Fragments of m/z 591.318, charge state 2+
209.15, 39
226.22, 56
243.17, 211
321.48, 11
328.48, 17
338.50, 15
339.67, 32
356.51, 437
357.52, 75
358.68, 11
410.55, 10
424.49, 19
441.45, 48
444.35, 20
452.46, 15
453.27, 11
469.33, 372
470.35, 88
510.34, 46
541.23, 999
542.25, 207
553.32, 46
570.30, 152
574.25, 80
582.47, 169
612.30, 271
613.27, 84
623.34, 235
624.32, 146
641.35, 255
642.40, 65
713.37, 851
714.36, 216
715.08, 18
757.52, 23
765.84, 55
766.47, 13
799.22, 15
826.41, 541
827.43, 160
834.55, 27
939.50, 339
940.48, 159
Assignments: y4 (444.35); y5 +P (541.23); y6 +A (612.30); y7 +T (713.37); y8 +I (826.41); y9 +L (939.50); b2 +NQ (243.17); b4 +LI (469.33); b5 +T (570.30); b6 +A (641.35); b2-NH3 (226.22); b5-NH3 (553.32); b6-H2O (623.34); precursor-H2O^2 (582.47); b4 isotope (470.35); y5 isotope (542.25); y6 isotope (613.27); b6 isotope (642.40); y7 isotope (714.36); y8 isotope (827.43); y9 isotope (940.48)
Proposed peptide: NQLITAPGPDR
Confidence in the match: very strong, 99%
Modified residues: none
Formula: C50H84N16O17
Calculated mass: 1180.6200 Da
Explained intensity: 83%
Backbone bonds with an ion: 6 of 10
Protein: Nitrate transport protein NrtD (nrtD, P73449)
Residues: 83-93
Taxon: Synechocystis sp.

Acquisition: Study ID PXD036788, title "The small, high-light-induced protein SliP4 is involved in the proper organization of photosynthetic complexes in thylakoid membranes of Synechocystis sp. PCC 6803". Sample: Synechocystis sp. PCC 6803. The protein sample was treated with trypsin for digestion. The instrument in this experiment was LTQ Orbitrap Velos. Expect fragment mass errors of up to 0.5 m/z.